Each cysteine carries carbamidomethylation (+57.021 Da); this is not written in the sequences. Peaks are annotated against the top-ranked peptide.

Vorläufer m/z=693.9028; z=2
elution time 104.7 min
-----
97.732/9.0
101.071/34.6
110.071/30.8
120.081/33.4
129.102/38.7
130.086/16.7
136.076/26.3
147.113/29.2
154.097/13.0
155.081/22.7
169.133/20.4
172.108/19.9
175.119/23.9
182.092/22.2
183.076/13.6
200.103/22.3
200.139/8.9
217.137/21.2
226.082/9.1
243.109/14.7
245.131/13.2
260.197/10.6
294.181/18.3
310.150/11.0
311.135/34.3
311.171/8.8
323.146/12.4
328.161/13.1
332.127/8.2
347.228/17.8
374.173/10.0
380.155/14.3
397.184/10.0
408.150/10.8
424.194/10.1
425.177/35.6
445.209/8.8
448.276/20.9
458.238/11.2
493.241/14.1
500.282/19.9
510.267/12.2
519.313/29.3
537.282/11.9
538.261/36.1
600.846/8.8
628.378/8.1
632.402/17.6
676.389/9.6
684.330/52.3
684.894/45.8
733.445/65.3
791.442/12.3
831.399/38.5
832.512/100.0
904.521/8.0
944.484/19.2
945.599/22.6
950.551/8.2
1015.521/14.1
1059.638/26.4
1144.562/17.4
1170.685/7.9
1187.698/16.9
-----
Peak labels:
101.07,a1
129.10,y1-H2O
130.09,y1-NH3
147.11,y1
172.11,a2
182.09,b2-H2O
183.08,b2-NH3
200.10,b2
243.11,int. QN
260.20,y2
310.15,b3-H2O
311.14,b3-NH3
328.16,b3
347.23,y3
424.19,b4-H2O
425.18,b4-NH3
448.28,y4
519.31,y5
537.28,b5-H2O
538.26,b5-NH3
632.40,y6
684.89,parent-H2O(2+)
733.45,y7
832.51,y8
945.60,y9
1059.64,y10
1187.70,y11
Sequences that fit: {"QAQNIVTLATSIK": "very strong, 99%"}
Modifications: none
Chemical formula: C60H107N17O20
Theoretical neutral mass: 1385.7878 Da
Precursor error: +2.3 ppm
Bond coverage: 11 of 12
Residues the ladder does not order: Q1-A2
Further peaks fit a co-eluting peptide: LMEALFPEGPER, charge 2, m/z 694.85; its peaks: y1 175.12, b2 245.13, b3 374.17, b4 445.21, y4 458.24, y6 684.33, y7 831.40, y8 944.48, y9 1015.52, y10 1144.56

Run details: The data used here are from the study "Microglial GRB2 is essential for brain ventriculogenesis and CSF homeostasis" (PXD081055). Origin (species): Mus musculus. Conditions of this sample: material: whole brain; genotype: wild type (Grb2 fl/fl control). Proteins were proteolysed with trypsin. Measured on Q Exactive Plus (HCD).